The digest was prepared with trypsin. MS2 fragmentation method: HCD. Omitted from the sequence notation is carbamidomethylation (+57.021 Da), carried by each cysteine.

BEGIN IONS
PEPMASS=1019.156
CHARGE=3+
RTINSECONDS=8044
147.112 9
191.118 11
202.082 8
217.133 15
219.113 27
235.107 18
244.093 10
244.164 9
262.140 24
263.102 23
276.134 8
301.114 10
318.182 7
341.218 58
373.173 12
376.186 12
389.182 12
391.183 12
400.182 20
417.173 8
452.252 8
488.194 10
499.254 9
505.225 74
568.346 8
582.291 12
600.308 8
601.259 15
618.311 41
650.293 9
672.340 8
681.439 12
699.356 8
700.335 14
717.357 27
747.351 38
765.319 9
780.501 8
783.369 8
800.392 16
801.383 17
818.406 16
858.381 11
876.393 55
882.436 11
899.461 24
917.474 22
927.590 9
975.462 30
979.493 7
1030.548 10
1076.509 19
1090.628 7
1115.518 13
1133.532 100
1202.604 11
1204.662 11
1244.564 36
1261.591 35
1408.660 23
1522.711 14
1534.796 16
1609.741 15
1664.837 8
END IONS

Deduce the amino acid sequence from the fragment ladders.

The 3+ precursor at m/z 1019.156 corresponds to a neutral mass of 3054.446 Da.

Stepping through the y ions from the C-terminus, beginning from water plus a proton (19.018):
y1 147.112: +128.094 = K
y2 262.140: +115.028 = D
y3 391.183: +129.043 = E
y4 505.225: +114.042 = N
y5 618.311: +113.086 = L/I
y6 747.351: +129.040 = E
y7 876.393: +129.042 = E
y8 975.462: +99.069 = V
y9 1076.509: +101.047 = T
y10 1133.532: +57.023 = G
y11 1261.591: +128.059 = Q
y12 1408.660: +147.069 = F
y13 1522.711: +114.051 = N
y14 1609.741: +87.030 = S
The whole peptide (MH+) lies 1445.71 above the last y ion, matching an unassigned stretch

With a proton (1.007) as the starting point, the b ladder from the N-terminus reads:
b2 219.113: +218.106 = a mass that would fit A + F
b3 318.182: +99.069 = V
b(n) 717.357: +399.175 = an unassigned stretch
b(n) 818.406: +101.049 = T
b(n) 917.474: +99.068 = V
b(n) 1030.548: +113.074 = L/I
b(n) 1202.604: +172.056 = a mass that would fit D + G

The complement of y 1609.741 lies 244.12 from b 1202.604: a mass that would fit F + P, or L/I + M

Combined: [218.106 Da]V[399.175 Da]TVL[172.056 Da][244.12 Da]SNFQGTVEELNEDK. These steps give only the mass of each gap. Read L as L or I.

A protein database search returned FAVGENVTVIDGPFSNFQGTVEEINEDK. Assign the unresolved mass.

The gap of 218.106 is FA, calculated 218.106.
The gap of 399.175 is GENV, calculated 399.175.
The gap of 172.056 is DG, calculated 172.048.
The gap of 244.12 is PF, calculated 244.121.
Total: 3054.446 Da calculated, 3054.446 Da from the precursor.

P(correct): 0.99
Peak labels:
| m/z | ion |
|---|---|
| 147.112 | y1 |
| 191.118 | a2 |
| 202.082 | internal-SN |
| 219.113 | b2 |
| 235.107 | internal-FS |
| 244.093 | internal-EN |
| 262.140 | y2 |
| 276.134 | internal-FQ |
| 301.114 | internal-GEN |
| 318.182 | b3 |
| 373.173 | y3-H2O |
| 389.182 | internal-GPFS |
| 391.183 | y3 |
| 400.182 | internal-VGEN |
| 488.194 | y4-NH3 |
| 505.225 | y4 |
| 601.259 | b6-NH3 |
| 618.311 | y5 |
| 700.335 | b7-NH3 |
| 717.357 | b7 |
| 747.351 | y6 |
| 800.392 | b8-H2O |
| 801.383 | b8-NH3 |
| 818.406 | b8 |
| 858.381 | y7-H2O |
| 876.393 | y7 |
| 899.461 | b9-H2O |
| 917.474 | b9 |
| 975.462 | y8 |
| 1030.548 | b10 |
| 1076.509 | y9 |
| 1115.518 | y10-H2O |
| 1133.532 | y10 |
| 1202.604 | b12 |
| 1244.564 | y11-NH3 |
| 1261.591 | y11 |
| 1408.660 | y12 |
| 1522.711 | y13 |
| 1609.741 | y14 |